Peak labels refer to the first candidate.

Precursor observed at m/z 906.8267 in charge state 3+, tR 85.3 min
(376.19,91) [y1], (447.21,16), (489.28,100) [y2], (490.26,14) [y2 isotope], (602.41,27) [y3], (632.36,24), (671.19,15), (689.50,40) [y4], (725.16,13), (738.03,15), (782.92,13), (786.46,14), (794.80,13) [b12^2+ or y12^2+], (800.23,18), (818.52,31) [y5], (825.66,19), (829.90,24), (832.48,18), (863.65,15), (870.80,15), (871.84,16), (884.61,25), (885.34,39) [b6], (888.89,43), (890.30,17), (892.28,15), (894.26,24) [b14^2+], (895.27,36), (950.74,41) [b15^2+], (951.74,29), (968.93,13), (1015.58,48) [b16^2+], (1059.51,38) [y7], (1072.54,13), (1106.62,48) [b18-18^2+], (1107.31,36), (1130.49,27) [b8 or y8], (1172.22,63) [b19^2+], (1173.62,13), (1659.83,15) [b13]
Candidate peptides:
* (tmt)-NEAEVINMSEELAQLESILK(tmt)	probable
Modifications: a TMT 6/10/11-plex tag on the N-terminus and a TMT 6/10/11-plex tag on K20
Chemical formula: C112[13C]8H202N26[15N]2O40S
Monoisotopic mass: 2717.4563 Da
Precursor mass error: +0.7 ppm
Share of listed intensity explained: 58%
Cleavages seen: 8 of 19
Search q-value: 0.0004
Source protein: Protein furry homolog-like (FRYL, O94915)
Taxon: Homo sapiens
Residues whose order the peaks leave open: N1-I6, N7-A13

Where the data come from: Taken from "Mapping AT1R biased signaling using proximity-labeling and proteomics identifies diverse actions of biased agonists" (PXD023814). The sample was taken from Homo sapiens. The sample: material: cells (streptavidin-enriched proximity-labeled proteins); genotype: doxycycline-inducible AT1R-APEX overexpression; extract: biotin-streptavidin enrichment; method: TMT multiplexed labeling, Orbitrap. The protease here was trypsin. These are CID spectra. Fragment tolerance: 0.5 m/z.